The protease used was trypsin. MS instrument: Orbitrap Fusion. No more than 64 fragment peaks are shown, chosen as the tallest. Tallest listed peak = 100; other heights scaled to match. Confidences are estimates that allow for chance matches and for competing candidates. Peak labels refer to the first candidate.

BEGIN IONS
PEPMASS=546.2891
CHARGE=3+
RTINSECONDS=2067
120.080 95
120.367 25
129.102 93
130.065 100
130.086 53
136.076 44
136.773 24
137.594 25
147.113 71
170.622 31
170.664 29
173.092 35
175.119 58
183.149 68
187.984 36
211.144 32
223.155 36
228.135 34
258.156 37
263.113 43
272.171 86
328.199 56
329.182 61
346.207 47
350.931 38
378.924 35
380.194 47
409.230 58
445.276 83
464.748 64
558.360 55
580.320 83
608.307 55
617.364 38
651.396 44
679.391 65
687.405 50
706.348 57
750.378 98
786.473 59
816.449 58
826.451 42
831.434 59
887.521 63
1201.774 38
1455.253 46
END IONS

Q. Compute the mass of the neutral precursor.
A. Computed: 1635.845 Da. Method: (m/z − 1.00728) × 3.

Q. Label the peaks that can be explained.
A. y1 +K = 147.11, y3 +QA = 346.21, y4 +V = 445.28, y5 +L = 558.36, y6 +E = 687.41, y7 +E = 816.45, b3 +LEH = 380.19, b5 +ID = 608.31, b7 +AA = 750.38, y1-H2O = 129.10, y1-NH3 = 130.09, y3-H2O = 328.20, y3-NH3 = 329.18

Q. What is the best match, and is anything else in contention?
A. LEHIDAAAEELVQAK
P(correct): 0.99
Not ruled out: nothing close

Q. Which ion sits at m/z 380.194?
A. mz=380.194; ion=b3; description=the first 3 residues (LEH), charge 1+

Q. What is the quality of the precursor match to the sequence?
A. The deviation from the calculated m/z of 546.2895 is -0.8 ppm.